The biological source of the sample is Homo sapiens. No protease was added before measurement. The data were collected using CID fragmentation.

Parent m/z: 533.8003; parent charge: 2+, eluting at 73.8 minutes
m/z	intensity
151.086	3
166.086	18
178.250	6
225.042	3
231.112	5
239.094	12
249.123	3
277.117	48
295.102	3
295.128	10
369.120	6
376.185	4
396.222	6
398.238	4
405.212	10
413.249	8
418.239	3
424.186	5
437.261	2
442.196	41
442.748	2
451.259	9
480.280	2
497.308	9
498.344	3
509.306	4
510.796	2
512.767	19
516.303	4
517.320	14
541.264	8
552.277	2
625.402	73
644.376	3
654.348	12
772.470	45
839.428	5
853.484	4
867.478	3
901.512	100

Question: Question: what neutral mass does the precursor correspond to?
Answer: Taking the proton mass 1.00728 off the m/z and then multiplying by 2 gives 1065.586 Da.

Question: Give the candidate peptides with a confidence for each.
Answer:
  KVGQIVFEF [secure]

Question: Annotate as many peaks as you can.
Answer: y1 at 166.09 | y2 at 295.13 | y3 at 442.20 | y4 at 541.26 | y5 at 654.35 | y7 at 839.43 | b4 at 413.25 | b6 at 625.40 | b7 at 772.47 | b8 at 901.51 | b8++ at 451.26 | y2-H2O at 277.12 | y3-H2O at 424.19 | b4-NH3 at 396.22 | b5-NH3 at 509.31 | b8-NH3++ at 442.75 | internal VFE at 376.19 | internal VGQI at 398.24

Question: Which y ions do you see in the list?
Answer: y1, y2, y3, y4, y5 and y7.

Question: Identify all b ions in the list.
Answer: b4, b6, b7 and b8.

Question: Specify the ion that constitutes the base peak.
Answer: The peak at m/z 901.512 is b8: the first 8 residues (KVGQIVFE), charge 1+.